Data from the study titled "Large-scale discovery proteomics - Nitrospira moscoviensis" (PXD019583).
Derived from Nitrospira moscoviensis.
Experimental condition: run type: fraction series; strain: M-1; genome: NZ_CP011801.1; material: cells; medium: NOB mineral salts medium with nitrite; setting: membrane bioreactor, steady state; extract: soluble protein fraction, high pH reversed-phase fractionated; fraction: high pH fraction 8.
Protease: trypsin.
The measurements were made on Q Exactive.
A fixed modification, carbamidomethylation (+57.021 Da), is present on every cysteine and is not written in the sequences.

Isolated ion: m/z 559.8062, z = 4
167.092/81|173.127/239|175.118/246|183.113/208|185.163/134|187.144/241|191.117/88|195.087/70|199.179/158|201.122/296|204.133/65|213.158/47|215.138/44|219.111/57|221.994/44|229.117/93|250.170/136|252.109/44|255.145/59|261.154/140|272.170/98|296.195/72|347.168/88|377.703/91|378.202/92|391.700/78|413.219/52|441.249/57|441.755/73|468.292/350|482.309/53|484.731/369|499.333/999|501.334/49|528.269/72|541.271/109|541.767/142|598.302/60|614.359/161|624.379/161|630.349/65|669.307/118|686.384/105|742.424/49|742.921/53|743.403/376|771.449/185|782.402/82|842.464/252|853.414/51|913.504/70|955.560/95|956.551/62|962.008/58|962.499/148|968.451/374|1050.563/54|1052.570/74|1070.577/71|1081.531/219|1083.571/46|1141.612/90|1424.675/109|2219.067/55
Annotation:
y1 175.118
y4 499.333
y4 2+ 250.170
y5 614.359
y6 743.403
y7 842.464
y8 955.560
y9 1070.577
y10 1141.612
y16 2+ 962.008
b2 201.122
y4-NH3 482.309
y7-NH3 2+ 413.219
y9-H2O 1052.570
b2-H2O 183.113
b3-H2O 296.195
a2 173.127
int LV-CO 185.163
int TI-CO 187.144
int LV 213.158
int TI 215.138
int DL 229.117
int PDRWN 669.307
Matches:
1. VTIPDRWNLADLVEDPVKR	99%
Mods: none | Molecular formula: C100H162N28O30 | Calculated monoisotopic mass: 2235.2012 Da | Precursor error: -2.4 ppm | Matched intensity: 48% | Source protein: Putative Oligoendopeptidase F (NITMOv2_3603, A0A0K2GGB6) | Location: 18-36 | Organism: Nitrospira moscoviensis